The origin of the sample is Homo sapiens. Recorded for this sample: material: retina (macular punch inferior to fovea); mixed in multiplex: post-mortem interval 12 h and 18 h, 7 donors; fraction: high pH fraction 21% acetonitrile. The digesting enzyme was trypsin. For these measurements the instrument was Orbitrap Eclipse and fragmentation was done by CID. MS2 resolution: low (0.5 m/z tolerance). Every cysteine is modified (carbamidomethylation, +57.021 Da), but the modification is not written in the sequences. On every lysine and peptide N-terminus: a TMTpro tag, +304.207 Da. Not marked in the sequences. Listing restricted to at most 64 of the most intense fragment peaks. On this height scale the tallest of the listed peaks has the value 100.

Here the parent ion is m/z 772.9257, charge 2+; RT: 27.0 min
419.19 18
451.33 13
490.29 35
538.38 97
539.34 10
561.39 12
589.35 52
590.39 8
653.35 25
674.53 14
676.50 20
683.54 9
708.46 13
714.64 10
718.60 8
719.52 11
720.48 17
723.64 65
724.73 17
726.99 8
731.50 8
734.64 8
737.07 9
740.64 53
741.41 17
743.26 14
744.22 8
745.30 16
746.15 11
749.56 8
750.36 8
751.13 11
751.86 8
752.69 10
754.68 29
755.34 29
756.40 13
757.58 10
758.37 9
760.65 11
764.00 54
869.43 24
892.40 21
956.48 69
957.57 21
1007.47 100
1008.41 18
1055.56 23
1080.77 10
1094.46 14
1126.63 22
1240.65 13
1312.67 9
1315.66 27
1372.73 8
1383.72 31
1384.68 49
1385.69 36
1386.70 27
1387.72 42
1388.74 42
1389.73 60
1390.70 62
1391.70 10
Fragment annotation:
m/z 451.33: y1 +K
m/z 538.38: y2 +S
m/z 653.35: y3 +D
m/z 869.43: y5 +SE
m/z 956.48: y6 +S
m/z 1055.56: y7 +V
m/z 1126.63: y8 +A
m/z 419.19: b1 +N
m/z 490.29: b2 +A
m/z 589.35: b3 +V
m/z 676.50: b4 +S
m/z 892.40: b6 +SE
m/z 1007.47: b7 +D
m/z 1094.46: b8 +S
m/z 561.39: a3
m/z 764.00: parent-H2O 2+
m/z 539.34: y2 13C
m/z 590.39: b3 13C
m/z 957.57: y6 13C
m/z 1008.41: b7 13C
Peptide matches:
1. NAVSSEDSK, near certain
PTMs: only the fixed ones
Formula: C52[13C]14H111N13[15N]4O24
Cleavages seen: 7 of 8
Source protein: DNA mismatch repair protein Msh3 (MSH3, P20585)
Protein's organism: Homo sapiens
Precursor neutral mass: 1543.837 Da
Order not fixed by the main ion series: S5-E6